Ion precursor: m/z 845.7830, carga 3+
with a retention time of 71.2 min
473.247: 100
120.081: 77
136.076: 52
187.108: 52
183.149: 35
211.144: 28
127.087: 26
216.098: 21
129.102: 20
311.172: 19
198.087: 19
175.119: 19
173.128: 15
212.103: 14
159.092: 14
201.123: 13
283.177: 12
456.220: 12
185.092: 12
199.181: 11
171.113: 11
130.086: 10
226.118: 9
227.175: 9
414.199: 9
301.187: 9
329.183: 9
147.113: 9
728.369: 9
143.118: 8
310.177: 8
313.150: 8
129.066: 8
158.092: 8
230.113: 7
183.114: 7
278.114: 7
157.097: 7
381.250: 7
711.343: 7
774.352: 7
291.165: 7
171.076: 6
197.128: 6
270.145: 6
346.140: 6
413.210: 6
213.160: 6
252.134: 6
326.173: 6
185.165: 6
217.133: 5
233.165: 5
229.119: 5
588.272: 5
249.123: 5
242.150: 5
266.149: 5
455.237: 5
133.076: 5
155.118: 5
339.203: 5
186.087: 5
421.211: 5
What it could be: {"GASLVPLLGIDVWEHAYYLQYK": 0.60, "none of these": 0.40}
Interpreted peaks:
  147.11 y1+ +K
  310.18 y2+ +Y
  129.07 b2+ +GA
  216.10 b3+ +S
  329.18 b4+ +L
  129.10 y1-H2O+
  130.09 y1-NH3+
  421.21 y3-NH3+
  198.09 b3-H2O+
  311.17 b4-H2O+
  301.19 a4+
  381.25 PLLG internal
  136.08 imm. Y
  159.09 imm. W

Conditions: Proteins were digested with trypsin. Method used for fragmentation: HCD.